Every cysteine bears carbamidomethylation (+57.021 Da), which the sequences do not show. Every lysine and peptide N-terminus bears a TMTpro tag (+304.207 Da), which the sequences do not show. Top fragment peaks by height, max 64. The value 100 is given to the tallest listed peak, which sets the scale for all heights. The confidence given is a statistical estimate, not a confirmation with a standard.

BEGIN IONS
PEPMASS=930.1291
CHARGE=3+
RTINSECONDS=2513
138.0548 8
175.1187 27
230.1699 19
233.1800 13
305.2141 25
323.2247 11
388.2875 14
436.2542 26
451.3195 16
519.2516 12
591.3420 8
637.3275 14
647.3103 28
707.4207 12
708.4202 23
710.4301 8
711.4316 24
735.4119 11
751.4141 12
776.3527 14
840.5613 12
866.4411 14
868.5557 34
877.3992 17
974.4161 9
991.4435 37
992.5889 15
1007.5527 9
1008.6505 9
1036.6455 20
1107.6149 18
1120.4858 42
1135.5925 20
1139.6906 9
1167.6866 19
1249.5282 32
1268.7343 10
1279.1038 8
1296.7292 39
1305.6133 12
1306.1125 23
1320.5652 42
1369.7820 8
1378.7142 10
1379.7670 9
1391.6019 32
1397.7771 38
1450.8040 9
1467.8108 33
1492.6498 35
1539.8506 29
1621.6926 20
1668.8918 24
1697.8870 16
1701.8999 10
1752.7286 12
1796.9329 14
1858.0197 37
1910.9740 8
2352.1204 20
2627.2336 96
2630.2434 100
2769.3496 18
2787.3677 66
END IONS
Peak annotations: y1 = 175.1187; intact tag = 305.2141; b1 = 436.2542; y4 = 519.2516; y5 = 647.3103; y6 = 776.3527; a2 = 840.5613; b2 = 868.5557; y7 = 877.3992; y8-17 = 974.4161; y8 = 991.4435; a4 = 1008.6505; b4 = 1036.6455; y9 = 1120.4858; a5 = 1139.6906; b5 = 1167.6866; y10 = 1249.5282; a6 = 1268.7343; b6 = 1296.7292; y11 = 1320.5652; a7 = 1369.7820; b7-18 = 1379.7670; y12 = 1391.6019; b7 = 1397.7771; b8-18 = 1450.8040; y13 = 1492.6498; b9 = 1539.8506; y14 = 1621.6926; b10 = 1668.8918; y15 = 1752.7286
Proposed sequence: MKPAMETAAEENTEQSQER (prob. 0.99)
Calculated mass: 2787.3664 Da
Precursor error: -0.3 ppm
Intensity explained: 48%
Bond coverage: 15 of 18
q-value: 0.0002

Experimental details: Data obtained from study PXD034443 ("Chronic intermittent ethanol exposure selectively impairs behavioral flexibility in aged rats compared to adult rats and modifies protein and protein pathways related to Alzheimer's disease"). Species of origin: Rattus norvegicus. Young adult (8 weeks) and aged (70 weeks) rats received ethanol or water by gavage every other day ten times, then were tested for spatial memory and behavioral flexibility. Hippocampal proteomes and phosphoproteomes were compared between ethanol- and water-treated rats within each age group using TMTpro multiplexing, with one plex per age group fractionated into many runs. Experimental condition: material: hippocampus; time: aged (70 weeks old at start); tmt mix: ethanol gavage and water gavage rats; fraction: 24. Enzymatic digestion was performed using trypsin. Acquisition was done on Q Exactive HF.